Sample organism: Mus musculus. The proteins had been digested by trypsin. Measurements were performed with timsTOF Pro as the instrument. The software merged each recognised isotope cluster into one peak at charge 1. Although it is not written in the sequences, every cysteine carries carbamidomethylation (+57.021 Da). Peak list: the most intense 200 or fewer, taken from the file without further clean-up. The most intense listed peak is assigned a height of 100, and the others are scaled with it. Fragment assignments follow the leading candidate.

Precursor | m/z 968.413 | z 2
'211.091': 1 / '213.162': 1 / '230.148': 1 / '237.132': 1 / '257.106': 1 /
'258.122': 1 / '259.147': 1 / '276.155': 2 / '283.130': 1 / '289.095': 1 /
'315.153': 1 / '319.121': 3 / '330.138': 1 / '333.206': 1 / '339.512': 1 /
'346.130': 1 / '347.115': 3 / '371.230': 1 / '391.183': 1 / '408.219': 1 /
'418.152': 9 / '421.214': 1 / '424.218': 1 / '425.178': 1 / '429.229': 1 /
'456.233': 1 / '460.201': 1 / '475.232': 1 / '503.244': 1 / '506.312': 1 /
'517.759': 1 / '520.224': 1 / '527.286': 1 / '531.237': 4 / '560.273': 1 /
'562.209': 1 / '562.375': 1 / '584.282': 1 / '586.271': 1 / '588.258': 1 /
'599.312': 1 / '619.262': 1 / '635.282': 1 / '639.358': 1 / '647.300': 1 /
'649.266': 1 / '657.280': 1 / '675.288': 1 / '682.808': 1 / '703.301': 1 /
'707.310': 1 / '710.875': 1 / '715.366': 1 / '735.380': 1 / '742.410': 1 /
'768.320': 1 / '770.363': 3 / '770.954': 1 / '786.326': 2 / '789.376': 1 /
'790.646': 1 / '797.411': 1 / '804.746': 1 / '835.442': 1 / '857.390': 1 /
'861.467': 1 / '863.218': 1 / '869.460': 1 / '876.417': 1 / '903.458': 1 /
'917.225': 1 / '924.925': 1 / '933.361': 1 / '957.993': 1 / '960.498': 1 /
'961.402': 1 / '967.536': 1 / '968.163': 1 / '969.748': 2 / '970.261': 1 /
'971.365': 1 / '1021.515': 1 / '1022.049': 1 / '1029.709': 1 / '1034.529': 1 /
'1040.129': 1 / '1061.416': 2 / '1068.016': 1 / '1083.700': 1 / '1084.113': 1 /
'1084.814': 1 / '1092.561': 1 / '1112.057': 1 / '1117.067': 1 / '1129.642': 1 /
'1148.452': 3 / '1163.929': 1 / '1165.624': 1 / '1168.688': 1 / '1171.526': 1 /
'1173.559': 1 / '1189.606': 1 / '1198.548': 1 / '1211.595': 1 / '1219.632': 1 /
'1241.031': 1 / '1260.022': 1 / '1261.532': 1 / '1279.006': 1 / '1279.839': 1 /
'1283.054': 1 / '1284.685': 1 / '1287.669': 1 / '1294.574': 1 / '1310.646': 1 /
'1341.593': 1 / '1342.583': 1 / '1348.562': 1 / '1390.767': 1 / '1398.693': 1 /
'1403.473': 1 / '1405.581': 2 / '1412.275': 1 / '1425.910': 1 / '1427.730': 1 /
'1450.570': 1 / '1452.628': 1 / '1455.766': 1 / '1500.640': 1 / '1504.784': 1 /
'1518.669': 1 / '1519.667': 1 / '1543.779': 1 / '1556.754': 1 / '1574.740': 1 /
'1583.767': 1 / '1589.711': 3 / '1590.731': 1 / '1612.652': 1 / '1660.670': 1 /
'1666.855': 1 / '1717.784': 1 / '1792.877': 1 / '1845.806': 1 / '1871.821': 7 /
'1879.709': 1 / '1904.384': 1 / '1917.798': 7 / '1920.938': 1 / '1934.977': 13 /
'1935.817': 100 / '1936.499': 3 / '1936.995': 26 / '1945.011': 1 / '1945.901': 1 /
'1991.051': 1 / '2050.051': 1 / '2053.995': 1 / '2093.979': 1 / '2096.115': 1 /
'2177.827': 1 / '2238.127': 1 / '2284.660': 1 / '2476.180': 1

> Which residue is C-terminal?
Lysine [K].

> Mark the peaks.
276.155 y2; 391.183 y3; 520.224 y4; 649.266 y5; 786.326 y6; 933.361 y7; 1061.416 y9; 1148.452 y10; 1261.532 y11; 1348.562 y12; 1405.581 y13; 703.301 y13++; 1518.669 y14; 1589.711 y15; 347.115 b2; 418.152 b3; 531.237 b4; 588.258 b5; 675.288 b6; 1660.670 b15; 768.320 y6-H2O; 1341.593 y13-CH4SO; 657.280 b6-H2O; 770.363 b7-H2O; 857.390 b8-H2O; 635.282 b12-H2O++; 319.121 a2; 503.244 a4; 647.300 a6; 1935.817 precursor; 371.230 internal-IGSI; 1519.667 y14 iso1

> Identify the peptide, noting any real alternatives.
  CWAIGSISGAM[Oxidation]HEEDEK [high]

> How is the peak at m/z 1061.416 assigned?
m/z 1061.416 is due to y9, that is, the last 9 residues (GAMHEEDEK), charge 1+.

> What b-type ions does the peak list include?
b2, b3, b4, b5, b6 and b15.